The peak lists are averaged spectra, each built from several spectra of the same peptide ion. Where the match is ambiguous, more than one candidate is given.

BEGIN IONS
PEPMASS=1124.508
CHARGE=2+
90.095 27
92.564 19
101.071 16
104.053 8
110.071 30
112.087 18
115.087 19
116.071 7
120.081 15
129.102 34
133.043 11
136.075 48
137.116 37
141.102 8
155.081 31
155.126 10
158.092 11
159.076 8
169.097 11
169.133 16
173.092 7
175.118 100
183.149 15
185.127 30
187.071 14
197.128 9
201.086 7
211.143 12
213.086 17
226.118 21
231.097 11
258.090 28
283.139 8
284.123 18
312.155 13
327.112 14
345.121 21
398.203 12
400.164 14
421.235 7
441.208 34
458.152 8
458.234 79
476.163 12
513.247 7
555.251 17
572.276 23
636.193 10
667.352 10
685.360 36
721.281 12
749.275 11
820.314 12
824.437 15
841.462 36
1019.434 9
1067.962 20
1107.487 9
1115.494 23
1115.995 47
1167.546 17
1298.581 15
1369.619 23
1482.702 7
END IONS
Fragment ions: y1+ 175.118 | y4+ 458.234 | y5+ 572.276 | y6+ 685.360 | y7+ 841.462 | y18++ 1019.434 | y19++ 1067.962 | b2+ 211.143 | b7+ 749.275 | y1-NH3+ 158.092 | y4-NH3+ 441.208 | y5-NH3+ 555.251 | y6-H2O+ 667.352 | y7-NH3+ 824.437 | y10-NH3+ 1167.546 | y11-NH3+ 1298.581 | y12-NH3+ 1369.619 | y13-NH3+ 1482.702 | a2+ 183.149 | a7+ 721.281 | precursor-H2O++ 1115.494 | precursor-NH3++ 1115.995 | internal PG 155.081 | internal GE-CO 159.076 | internal LA 185.127 | internal GE 187.071 | internal PGC 258.090 | internal PGE 284.123 | internal PGCS 345.121 | internal PGCSM 476.163 | internal PGCSMC(cam) 636.193 | immonium M 104.053 | immonium R-NH3 112.087 | immonium C(cam) 133.043
Candidate: LPGCSMC(cam)LAMNNDRLNPGER - fairly high
PTMs: carbamidomethylation on C7
Elemental formula: C89H150N30O30S4
Source protein: 3-isopropylmalate dehydratase large subunit (leuC, P0A6A6)
Location: 404-423
Organism: Escherichia coli
Residues whose order the peaks leave open: G3-C7, L8-D13, P17-E19

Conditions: The material is from Escherichia coli. Fragmentation by HCD.